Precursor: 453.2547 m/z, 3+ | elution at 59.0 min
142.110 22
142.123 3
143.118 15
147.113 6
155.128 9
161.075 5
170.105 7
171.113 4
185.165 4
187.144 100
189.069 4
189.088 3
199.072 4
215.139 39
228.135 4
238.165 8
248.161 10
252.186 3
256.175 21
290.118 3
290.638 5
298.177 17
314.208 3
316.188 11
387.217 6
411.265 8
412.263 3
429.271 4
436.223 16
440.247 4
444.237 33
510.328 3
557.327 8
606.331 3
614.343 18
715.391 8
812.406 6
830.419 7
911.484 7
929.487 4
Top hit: TLTIVDTGIGMTK[Label:13C(6)15N(2)]
Certainty: 50%
Lower-ranked matches: TLTLVDTGIGMTK[Label:13C(6)15N(2)] (50%)
The I/L forms fit the peaks equally well.
Fragment assignments, assuming the first:
y(1)	155.128
y(2)	256.175
y(3)	387.217
y(4)	444.237
y(5)	557.327
y(6)	614.343
y(7)	715.391
y(8)	830.419
y(9)	929.487
b(2)	215.139
b(3)	316.188
b(4)	429.271
y(2)-H2O	238.165
y(8)-H2O	812.406
y(9)-H2O	911.484
b(3)-H2O	298.177
b(4)-H2O	411.265
b(5)-H2O	510.328
a(2)	187.144
int(GI-CO)	143.118
int(GM-CO)	161.075
int(GI)	171.113
int(GM)	189.069
int(GIG)	228.135
int(GMT)	290.118
int(TIV)	314.208

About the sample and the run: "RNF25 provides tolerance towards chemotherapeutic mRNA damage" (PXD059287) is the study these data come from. The sample material stems from Homo sapiens. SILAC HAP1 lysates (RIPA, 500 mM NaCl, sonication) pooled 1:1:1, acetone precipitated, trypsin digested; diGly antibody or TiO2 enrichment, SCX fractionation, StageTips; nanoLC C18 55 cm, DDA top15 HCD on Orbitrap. Conditions of this sample: strain: HAP1; material: cells; dose: 5 µM; time: 4 hours; extract: diGly (ubiquitin remnant) peptide enrichment. The digestion used trypsin. Mass spectrometer: Q Exactive Plus. Fragmentation method: HCD.